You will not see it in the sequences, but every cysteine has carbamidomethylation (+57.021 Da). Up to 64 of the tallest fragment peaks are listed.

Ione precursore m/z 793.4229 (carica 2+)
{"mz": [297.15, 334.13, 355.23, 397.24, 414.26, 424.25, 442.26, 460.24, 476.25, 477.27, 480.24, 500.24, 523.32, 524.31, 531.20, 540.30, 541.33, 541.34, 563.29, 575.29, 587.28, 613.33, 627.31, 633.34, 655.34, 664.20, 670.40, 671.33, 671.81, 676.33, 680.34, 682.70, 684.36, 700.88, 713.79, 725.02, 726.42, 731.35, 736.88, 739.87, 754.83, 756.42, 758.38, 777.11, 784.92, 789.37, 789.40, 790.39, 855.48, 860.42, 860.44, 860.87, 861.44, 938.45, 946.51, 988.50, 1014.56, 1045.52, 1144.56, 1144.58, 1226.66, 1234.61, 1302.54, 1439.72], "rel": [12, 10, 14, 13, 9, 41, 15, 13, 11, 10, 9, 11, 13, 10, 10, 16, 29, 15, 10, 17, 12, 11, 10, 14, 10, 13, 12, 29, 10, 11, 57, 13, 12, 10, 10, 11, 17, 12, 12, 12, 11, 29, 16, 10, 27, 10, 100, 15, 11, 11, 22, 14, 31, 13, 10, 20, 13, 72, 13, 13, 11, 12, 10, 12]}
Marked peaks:
b3	355.23
b4-H2O	424.25
b4	442.26
b5-H2O	523.32
b5-NH3	524.31
b5	541.33
y13-H2O^2	671.33
y13^2	680.34
b7	726.42
y14^2	736.88
p-NH3^2	784.92
y7	789.40
y8	860.44
y9	988.50
y10	1045.52
y11	1144.58
b14	1439.72
Best match: LLQSVGQAPESISEK
Posterior probability: 99%
Other possibilities: none in contention
Modified residues: none
Formula: C68H116N18O25
Theoretical neutral mass: 1584.8359 Da
Error: -2.9 ppm
Bonds covered: 9 of 14
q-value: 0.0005
Protein match: NEDD8-activating enzyme E1 regulatory subunit (Nae1, Q8VBW6)
Protein positions: 364-378
Organism: Mus musculus
Neutral mass: 1584.831 Da
Order taken from the database: P9-E14

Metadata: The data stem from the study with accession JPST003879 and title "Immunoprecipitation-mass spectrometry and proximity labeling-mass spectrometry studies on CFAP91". Derived from Mus musculus. Conditions of this sample: method: nanoLC-MS/MS, timsTOF Pro. Digestion enzyme: trypsin.